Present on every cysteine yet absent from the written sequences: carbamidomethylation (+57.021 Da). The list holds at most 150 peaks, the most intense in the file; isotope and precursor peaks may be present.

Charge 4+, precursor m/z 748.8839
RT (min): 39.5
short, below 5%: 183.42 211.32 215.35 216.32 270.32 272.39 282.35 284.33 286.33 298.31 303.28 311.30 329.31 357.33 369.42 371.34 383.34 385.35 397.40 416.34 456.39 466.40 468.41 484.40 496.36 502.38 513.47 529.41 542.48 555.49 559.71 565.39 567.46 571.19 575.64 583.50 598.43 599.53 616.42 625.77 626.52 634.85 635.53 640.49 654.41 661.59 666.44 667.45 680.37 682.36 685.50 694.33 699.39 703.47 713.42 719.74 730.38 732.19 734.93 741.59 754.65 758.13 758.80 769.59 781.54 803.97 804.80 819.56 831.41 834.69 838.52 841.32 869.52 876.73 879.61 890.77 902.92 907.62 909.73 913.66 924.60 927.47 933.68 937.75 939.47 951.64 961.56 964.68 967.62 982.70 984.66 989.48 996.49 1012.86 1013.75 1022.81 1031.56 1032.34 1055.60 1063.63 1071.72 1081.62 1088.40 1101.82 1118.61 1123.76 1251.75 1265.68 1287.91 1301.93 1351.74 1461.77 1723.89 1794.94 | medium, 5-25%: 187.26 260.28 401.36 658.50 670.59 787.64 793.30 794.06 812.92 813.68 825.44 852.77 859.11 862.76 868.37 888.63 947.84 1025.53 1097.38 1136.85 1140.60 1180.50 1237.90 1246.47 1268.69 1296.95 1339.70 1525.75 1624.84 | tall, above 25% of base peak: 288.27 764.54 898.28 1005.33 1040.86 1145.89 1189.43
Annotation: y3 +PVR at 371.34, y5 +GT at 529.41, y6 +E at 658.50, y8 +TE at 888.63, y9 +H at 1025.53, y10 +D at 1140.60, y11 +K at 1268.69, y11 2+ at 634.85, y12 +A at 1339.70, y13 +W at 1525.75, y14 +V at 1624.84, y14 2+ at 812.92, y15 +V at 1723.89, y15 2+ at 862.76, y16 +A at 1794.94, y16 2+ at 898.28, y17 2+ +V at 947.84, y18 2+ +D at 1005.33, y19 2+ +A at 1040.86, y20 2+ +I at 1097.38, y21 2+ +P at 1145.89, y21 3+ at 764.54, y22 2+ +S at 1189.43, y22 3+ at 793.30, y23 2+ +N at 1246.47, y24 2+ +T at 1296.95, b2 +TW at 288.27, b3 +I at 401.36, b4 +T at 502.38, b5 +N at 616.42, b6 +S at 703.47, b8 +PI at 913.66, y21-H2O 2+ at 1136.85, b4-H2O at 484.40, b9-NH3 at 967.62, b10-H2O at 1081.62, a2 at 260.28, y12 2+ or y18 3+ at 670.59, y7 or y22-NH3 3+ at 787.64, y24-H2O 3+ or y24-NH3 3+ at 859.11
Peptide: TWITNSPIADVAVVWAKDHTEEGTPVR
Posterior probability: 99%
Chemical formula: C134H206N36O42
Intensity explained: 70%
Bonds covered: 21 of 26
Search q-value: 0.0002
Precursor neutral mass: 2991.506 Da
Order not shown by the fragments: T1-W2, T20-E21, G23-T24, P25-R27

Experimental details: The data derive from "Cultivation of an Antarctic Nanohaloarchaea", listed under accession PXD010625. Enzyme used for proteolysis: trypsin. Instrument: Orbitrap Fusion Lumos. MS2 resolution: low (0.5 m/z tolerance).